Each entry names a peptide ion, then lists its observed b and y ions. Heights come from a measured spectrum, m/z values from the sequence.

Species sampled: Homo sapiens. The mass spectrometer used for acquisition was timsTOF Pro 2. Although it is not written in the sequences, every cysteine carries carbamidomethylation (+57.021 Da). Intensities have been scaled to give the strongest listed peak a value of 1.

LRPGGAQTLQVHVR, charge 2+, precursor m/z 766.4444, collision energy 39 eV
-----
1. 270.1924 Th, 0.74 b2
2. 510.3147 Th, 0.52 y4
3. 638.3733 Th, 1.00 y5
4. 781.4315 Th, 0.75 b8
5. 852.5050 Th, 0.71 y7
6. 894.5156 Th, 0.43 b9
7. 1108.6222 Th, 0.08 y10
8. 1121.6426 Th, 0.45 b11
9. 1262.6964 Th, 0.41 y12
-----

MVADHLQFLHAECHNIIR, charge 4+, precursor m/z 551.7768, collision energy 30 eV
-----
1. 515.3300 Th, 0.59 y4
2. 631.8248 Th, 0.57 y10++
3. 632.3188 Th, 1.00 b11++
4. 652.3889 Th, 0.33 y5
5. 825.9303 Th, 0.48 y13++
6. 941.4622 Th, 0.35 y7
7. 942.4502 Th, 0.31 b8
8. 1012.4993 Th, 0.40 y8
9. 1055.5343 Th, 0.58 b9
10. 1149.5582 Th, 0.32 y9
-----

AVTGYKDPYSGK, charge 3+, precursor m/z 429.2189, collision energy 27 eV
-----
1. 272.1605 Th, 0.41 b3
2. 479.2375 Th, 0.91 y8++
3. 551.2824 Th, 1.00 y5
4. 558.2720 Th, 0.94 y10++
5. 666.3093 Th, 0.58 y6
6. 735.3672 Th, 0.38 b7
7. 794.4043 Th, 0.45 y7
-----

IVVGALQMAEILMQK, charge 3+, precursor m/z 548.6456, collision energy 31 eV
-----
1. 406.2119 Th, 0.61 y3
2. 632.3800 Th, 1.00 y5
3. 638.3436 Th, 0.36 y11++
4. 681.4294 Th, 0.53 b7
5. 761.4226 Th, 0.08 y6
6. 963.5002 Th, 0.47 y8
-----

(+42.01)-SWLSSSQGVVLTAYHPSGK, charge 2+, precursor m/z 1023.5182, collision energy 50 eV
-----
1. 147.1128 Th, 0.07 y1
2. 316.1292 Th, 0.83 b2
3. 388.2191 Th, 0.64 y4
4. 429.2133 Th, 0.61 b3
5. 516.2453 Th, 0.66 b4
6. 525.2780 Th, 0.58 y5
7. 688.3413 Th, 0.49 y6
8. 690.3093 Th, 0.42 b6
9. 759.3784 Th, 0.39 y7
10. 818.3679 Th, 0.54 b7
11. 860.4261 Th, 0.38 y8
12. 875.3893 Th, 0.42 b8
13. 973.5101 Th, 1.00 y9
14. 974.4578 Th, 0.46 b9
15. 1072.5786 Th, 0.47 y10
16. 1073.5262 Th, 0.21 b10
17. 1186.6102 Th, 0.40 b11
18. 1228.6685 Th, 0.08 y12
19. 1356.7271 Th, 0.30 y13
20. 1443.7590 Th, 0.32 y14
-----

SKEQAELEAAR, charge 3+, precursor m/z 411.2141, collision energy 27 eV
-----
1. 246.1561 Th, 0.38 y2
2. 317.1932 Th, 0.30 y3
3. 345.1768 Th, 0.39 b3
4. 446.2358 Th, 1.00 y4
5. 473.2354 Th, 0.31 b4
6. 544.2725 Th, 0.25 b5
7. 559.3198 Th, 0.42 y5
8. 673.3151 Th, 0.36 b6
9. 688.3624 Th, 0.28 y6
10. 786.3992 Th, 0.25 b7
-----

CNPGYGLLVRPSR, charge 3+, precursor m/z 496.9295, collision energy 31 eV
-----
1. 258.1561 Th, 0.20 y4++
2. 275.0808 Th, 0.22 b2
3. 420.7743 Th, 0.22 y7++
4. 449.2851 Th, 0.18 y8++
5. 515.3049 Th, 0.05 y4
6. 530.8167 Th, 0.20 y9++
7. 559.3275 Th, 1.00 y10++
8. 607.8538 Th, 0.69 y11++
9. 664.8753 Th, 0.35 y12++
10. 727.4573 Th, 0.23 y6
11. 840.5414 Th, 0.17 y7
12. 897.5629 Th, 0.16 y8
13. 1117.6477 Th, 0.16 y10
-----

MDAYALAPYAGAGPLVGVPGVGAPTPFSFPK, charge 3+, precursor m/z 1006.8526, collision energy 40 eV
-----
1. 196.1206 Th, 0.06 y3++
2. 481.1751 Th, 0.61 b4
3. 552.2123 Th, 0.31 b5
4. 651.3481 Th, 0.73 y13++
5. 665.2963 Th, 0.89 b6
6. 722.3872 Th, 0.44 y6
7. 736.3334 Th, 1.00 b7
8. 920.4876 Th, 0.80 y8
9. 996.4495 Th, 0.06 b9
10. 1048.5463 Th, 0.38 y10
11. 1067.4867 Th, 0.07 b10
12. 1142.1123 Th, 0.64 y24++
13. 1195.5452 Th, 0.67 b12
14. 1252.5667 Th, 0.22 b13
15. 1301.6888 Th, 0.51 y13
16. 1618.7933 Th, 0.43 b17
-----

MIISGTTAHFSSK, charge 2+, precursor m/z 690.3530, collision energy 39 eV
-----
1. 245.1318 Th, 0.56 b2
2. 358.2159 Th, 0.50 b3
3. 445.2479 Th, 0.37 b4
4. 468.2453 Th, 0.61 y4
5. 605.3042 Th, 0.33 y5
6. 676.3413 Th, 0.32 y6
7. 878.4366 Th, 0.65 y8
8. 935.4581 Th, 0.51 y9
9. 1022.4902 Th, 1.00 y10
10. 1135.5742 Th, 0.55 y11
11. 1248.6583 Th, 0.05 y12
-----